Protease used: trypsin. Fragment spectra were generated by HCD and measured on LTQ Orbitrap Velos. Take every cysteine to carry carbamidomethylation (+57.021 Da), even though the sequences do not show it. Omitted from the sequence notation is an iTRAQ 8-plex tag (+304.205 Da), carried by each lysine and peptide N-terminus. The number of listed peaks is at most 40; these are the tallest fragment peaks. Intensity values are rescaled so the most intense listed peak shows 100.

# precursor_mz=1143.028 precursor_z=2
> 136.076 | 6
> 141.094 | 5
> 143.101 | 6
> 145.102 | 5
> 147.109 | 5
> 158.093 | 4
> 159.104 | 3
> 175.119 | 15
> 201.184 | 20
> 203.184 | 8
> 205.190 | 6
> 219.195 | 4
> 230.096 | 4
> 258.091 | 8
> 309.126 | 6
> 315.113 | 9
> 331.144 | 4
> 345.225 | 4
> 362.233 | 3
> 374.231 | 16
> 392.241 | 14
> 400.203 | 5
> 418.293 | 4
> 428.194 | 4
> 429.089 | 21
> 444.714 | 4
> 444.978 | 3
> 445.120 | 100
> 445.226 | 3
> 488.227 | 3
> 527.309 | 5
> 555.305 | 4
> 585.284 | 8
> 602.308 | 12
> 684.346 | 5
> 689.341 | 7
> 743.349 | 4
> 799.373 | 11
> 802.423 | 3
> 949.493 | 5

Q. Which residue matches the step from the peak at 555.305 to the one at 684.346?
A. Delta = 129.041; match: glutamate (E) (residue mass 129.043).

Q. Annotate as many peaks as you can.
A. 175.119 y_1; 345.225 y_3; 602.308 y_5; 689.341 y_6; 802.423 y_7; 949.493 y_8; 392.241 b_1; 555.305 b_2; 684.346 b_3; 799.373 b_4; 158.093 y_1-NH3; 488.227 y_4-NH3; 585.284 y_5-NH3; 527.309 a_2; 315.113 PCG internal; 331.144 CGL internal; 428.194 PCGL internal; 136.076 imm. Y

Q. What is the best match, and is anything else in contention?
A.
#1 SYEDFNM(+15.99)EFLSPCGLR	99%

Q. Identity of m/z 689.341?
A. You are looking at y_6 at m/z 689.341, which corresponds to the last 6 residues (SPCGLR), charge 1+.

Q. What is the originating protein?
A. 3 beta-hydroxysteroid dehydrogenase type 7 (Hsd3b7, O35048, Rattus norvegicus), residues 236 to 251.

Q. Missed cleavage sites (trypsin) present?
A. Missed sites: 0.

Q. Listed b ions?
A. b1, b2, b3 and b4.